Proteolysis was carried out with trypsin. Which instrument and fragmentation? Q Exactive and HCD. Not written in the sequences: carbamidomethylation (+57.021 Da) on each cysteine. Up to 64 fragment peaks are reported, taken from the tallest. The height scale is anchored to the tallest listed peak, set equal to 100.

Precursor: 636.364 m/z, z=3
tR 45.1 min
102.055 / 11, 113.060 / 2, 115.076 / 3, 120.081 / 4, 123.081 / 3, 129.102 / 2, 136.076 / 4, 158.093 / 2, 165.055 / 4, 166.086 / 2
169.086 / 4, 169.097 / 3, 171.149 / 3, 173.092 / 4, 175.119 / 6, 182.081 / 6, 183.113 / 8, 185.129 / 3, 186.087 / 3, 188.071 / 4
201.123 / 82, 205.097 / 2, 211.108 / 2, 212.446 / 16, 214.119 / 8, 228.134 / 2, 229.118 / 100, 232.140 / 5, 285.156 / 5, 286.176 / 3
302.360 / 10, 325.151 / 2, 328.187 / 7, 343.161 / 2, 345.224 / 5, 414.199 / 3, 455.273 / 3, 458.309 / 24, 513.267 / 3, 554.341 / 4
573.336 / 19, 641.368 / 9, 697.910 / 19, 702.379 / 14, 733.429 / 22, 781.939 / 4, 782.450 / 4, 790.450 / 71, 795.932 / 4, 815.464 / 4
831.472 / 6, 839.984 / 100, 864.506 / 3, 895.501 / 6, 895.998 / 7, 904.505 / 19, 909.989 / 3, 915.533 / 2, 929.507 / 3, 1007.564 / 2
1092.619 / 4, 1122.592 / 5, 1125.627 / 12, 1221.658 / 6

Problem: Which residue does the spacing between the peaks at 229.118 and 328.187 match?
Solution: The gap amounts to 99.069; the matching residue is valine (V) at residue mass 99.068.

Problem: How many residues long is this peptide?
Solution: It contains 17 residues.

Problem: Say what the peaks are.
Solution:
ion	m/z
y1 +R	175.119
y2 +G	232.140
y3 +L	345.224
y4 +L	458.309
y5 +D	573.336
y6 +E	702.379
y7 +I	815.464
y8 +N	929.507
y10 +PV	1125.627
y11(2+) +R	641.368
y12(2+) +L	697.910
y13(2+) +A	733.429
y14(2+) +N	790.450
y15(2+) +V	839.984
y16(2+) +E	904.505
b2 +VE	229.118
b3 +V	328.187
b5 +NA	513.267
b7 +LR	782.450
b10 +PVN	1092.619
y1-NH3	158.093
y15-NH3(2+)	831.472
y16-H2O(2+)	895.501
y16-NH3(2+)	895.998
b2-H2O	211.108
a2	201.123
internal AL	185.129
internal NA	186.087
internal VN	214.119
internal NI	228.134
internal VNA	285.156
internal EVN-H2O	325.151
internal EVN	343.161
internal EVNA	414.199
internal NALR	455.273
imm. E	102.055

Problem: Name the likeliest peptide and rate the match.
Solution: VEVNALRPVNIEDLLGR (secure)

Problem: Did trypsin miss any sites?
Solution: There are none.

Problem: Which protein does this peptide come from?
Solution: Nucleoside-diphosphate sugar epimerase/dehydratase (JBJ86_05080, A0AAN5PG05), residues 260 to 276 (not unique: other genes encoding it, 4).

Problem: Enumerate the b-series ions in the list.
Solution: b2, b3, b5, b7 and b10.